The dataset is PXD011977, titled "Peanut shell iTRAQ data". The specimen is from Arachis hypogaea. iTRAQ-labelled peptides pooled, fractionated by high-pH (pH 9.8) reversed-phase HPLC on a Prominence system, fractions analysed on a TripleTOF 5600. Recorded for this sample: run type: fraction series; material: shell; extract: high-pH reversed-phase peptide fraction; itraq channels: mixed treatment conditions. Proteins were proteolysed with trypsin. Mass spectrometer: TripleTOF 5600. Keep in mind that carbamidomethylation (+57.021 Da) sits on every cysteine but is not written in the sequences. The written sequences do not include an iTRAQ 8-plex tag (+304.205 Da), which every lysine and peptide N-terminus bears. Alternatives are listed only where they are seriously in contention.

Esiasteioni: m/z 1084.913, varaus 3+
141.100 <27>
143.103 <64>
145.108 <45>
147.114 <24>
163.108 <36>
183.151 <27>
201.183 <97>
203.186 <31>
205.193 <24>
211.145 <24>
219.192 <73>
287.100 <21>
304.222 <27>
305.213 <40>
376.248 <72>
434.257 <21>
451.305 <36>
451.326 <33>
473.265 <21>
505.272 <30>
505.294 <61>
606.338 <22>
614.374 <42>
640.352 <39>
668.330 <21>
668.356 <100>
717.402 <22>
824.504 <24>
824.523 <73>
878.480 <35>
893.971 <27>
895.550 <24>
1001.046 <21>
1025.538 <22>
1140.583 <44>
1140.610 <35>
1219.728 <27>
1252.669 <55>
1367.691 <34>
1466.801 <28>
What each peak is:
451.326 y1
614.374 y2
824.523 y4
895.550 y5
1252.669 y9
1367.691 y10
1466.801 y11
376.248 b1
505.294 b2
668.356 b3
878.480 b5
1025.538 b6
1140.583 b7
893.971 b10^2
1001.046 b12^2
640.352 a3
183.151 internal PI-CO
211.145 internal PI
287.100 internal N[+0.9840]GN
305.213 intact tag
Peptide candidates:
1. AEYPIFDKVDVN[+0.9840]GNDAAPLYK, good
Modifications: deamidation on N12; Chemical formula: C128[13C]21H230N33[15N]3O44; Calculated monoisotopic mass: 3251.7482 Da; Intensity explained: 54%; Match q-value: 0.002; Order not shown by the fragments: P4-I5, K8-D10, G13-A16, P18-L19